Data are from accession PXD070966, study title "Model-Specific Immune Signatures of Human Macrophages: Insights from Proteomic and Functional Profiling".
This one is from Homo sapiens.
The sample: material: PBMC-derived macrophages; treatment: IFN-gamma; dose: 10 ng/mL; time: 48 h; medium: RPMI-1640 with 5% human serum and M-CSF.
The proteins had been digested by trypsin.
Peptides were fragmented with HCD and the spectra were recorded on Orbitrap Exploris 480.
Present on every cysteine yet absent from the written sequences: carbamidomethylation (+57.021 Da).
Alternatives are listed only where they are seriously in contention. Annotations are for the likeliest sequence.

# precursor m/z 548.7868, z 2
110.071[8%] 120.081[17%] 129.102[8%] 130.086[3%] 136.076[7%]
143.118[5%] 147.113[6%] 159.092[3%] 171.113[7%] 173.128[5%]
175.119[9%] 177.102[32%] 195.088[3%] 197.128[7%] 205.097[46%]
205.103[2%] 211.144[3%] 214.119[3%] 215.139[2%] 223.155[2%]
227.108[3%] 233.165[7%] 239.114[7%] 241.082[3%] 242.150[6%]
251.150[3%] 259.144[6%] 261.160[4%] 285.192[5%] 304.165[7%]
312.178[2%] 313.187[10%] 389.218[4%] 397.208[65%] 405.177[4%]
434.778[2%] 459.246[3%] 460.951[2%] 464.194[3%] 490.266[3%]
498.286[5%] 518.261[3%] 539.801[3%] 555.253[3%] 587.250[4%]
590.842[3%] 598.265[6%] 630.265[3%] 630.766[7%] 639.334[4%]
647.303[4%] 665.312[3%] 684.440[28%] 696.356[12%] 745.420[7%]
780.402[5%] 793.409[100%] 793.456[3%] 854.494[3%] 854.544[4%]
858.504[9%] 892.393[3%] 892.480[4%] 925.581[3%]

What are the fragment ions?
- y1, 147.113
- y5, 639.334
- y6, 696.356
- y7, 793.409
- y7(2+), 397.208
- y8, 892.480
- b2, 205.097
- b3, 304.165
- y1-H2O, 129.102
- y1-NH3, 130.086
- a2, 177.102
- internal-VP, 197.128
- internal-PGSY, 405.177
- internal-PGSYL, 518.261
- internal-PGSYLE, 647.303
- imm. F, 120.081
- imm. Y, 136.076

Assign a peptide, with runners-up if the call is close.
GFVPGSYLEK
Chance of being right: 99%
Not ruled out: none